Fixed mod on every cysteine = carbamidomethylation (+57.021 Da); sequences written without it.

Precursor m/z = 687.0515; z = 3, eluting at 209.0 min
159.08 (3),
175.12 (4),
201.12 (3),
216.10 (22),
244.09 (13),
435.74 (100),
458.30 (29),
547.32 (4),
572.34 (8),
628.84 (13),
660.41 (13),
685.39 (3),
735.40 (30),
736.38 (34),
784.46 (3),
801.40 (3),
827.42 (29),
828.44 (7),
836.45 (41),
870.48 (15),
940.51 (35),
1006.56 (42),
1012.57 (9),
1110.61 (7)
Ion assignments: 458.30 = y4+, 572.34 = y5+ +N, 735.40 = y6+ +Y, 836.45 = y7+ +T, 1006.56 = y9+ +GL, 244.09 = b3+ +DAG, 827.42 = b8+, 940.51 = b9+ +I, 1110.61 = b11+ +IG, 159.08 = a2+, 216.10 = a3+
Sequence: DAGLQVKDIIGLTYNPLTK, 98%
Mods: none
Precursor mass error: -1.7 ppm
Explained intensity: 55%
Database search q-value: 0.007
Observed mass: 2058.133 Da

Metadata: Biological source: Pseudomonas putida KT2440. Sample conditions: strain: PaW85 (KT2440 isogenic); material: whole cells; genotype: wild type; medium: M9 glucose + casamino acids; time: mid-log phase. For digestion, trypsin was used. The spectra were recorded on LTQ Orbitrap XL.